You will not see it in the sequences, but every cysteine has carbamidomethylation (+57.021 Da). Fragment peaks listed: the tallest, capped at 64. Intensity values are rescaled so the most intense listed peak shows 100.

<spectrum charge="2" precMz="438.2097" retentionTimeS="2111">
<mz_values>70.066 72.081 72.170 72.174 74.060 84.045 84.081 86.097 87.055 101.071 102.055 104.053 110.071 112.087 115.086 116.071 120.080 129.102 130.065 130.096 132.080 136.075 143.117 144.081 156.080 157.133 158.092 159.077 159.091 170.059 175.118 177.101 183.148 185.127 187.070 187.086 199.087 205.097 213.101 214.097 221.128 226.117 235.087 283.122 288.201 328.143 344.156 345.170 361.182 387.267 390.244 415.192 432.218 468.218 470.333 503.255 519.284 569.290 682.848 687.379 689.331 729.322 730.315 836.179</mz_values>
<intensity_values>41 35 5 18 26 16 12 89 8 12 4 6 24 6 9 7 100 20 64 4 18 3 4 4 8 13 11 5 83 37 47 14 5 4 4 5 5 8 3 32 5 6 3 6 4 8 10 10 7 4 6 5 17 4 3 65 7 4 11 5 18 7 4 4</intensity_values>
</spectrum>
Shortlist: {"WWAAGER": "99%"}
PTMs: none | Elemental formula: C41H54N12O10 | Monoisotopic mass: 874.4086 Da | Mass error: -4.3 ppm | Intensity explained: 29% | Bond coverage: 5 of 6 | From protein: aldehyde dehydrogenase (NAD(+)) (NITMOv2_4411, A0A0K2GIL8) | Observed mass: 874.405 Da | Order not shown by the fragments: G5-E6
Assignments: {"imm(E-H2O)": 84.045, "imm(E)": 102.055, "imm(R-NH3)": 112.087, "y1-NH3": 158.092, "imm(W)": 159.091, "y1": 175.118, "y3-NH3": 344.156, "y6++": 345.170, "y3": 361.182, "y4-NH3": 415.192, "y4": 432.218, "y5": 503.255, "y6": 689.331}

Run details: Sample species: Nitrospira moscoviensis. Sample details: run type: fraction series; strain: M-1; genome: NZ_CP011801.1; material: cells; medium: NOB mineral salts medium with nitrite; setting: membrane bioreactor, steady state; extract: soluble protein fraction, high pH reversed-phase fractionated; fraction: high pH fraction 6. Proteolysis was carried out with trypsin. Spectra from Q Exactive.